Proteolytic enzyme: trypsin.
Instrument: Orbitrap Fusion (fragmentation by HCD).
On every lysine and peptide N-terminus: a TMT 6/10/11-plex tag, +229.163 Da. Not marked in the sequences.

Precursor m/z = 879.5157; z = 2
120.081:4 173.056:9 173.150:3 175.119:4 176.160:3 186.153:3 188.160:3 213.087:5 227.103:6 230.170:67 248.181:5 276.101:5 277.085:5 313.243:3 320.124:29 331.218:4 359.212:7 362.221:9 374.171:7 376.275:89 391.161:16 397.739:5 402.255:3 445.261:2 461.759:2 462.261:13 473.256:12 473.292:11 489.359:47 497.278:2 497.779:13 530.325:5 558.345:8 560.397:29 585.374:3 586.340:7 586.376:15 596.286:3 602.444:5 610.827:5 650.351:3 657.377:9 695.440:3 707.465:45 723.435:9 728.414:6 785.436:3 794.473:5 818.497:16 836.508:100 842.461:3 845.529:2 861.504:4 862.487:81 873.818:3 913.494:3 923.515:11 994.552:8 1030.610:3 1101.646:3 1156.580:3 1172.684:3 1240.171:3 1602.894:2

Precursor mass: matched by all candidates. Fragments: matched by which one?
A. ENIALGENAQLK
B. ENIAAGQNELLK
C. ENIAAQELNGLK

Pick B, ENIAAGQNELLK. Matched b and y ions by option: 8 for A, 15 for B and 10 for C.

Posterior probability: 99%
Fragment assignments:
230.170	intact tag
331.218	a1
359.212	b1
376.275	y1
445.261	a2
473.256	b2
489.359	y2
558.345	a3
586.340	b3
602.444	y3
657.377	b4
728.414	b5
785.436	b6
845.529	y5
913.494	b7
1030.610	y7
1101.646	y8
1156.580	b9
1172.684	y9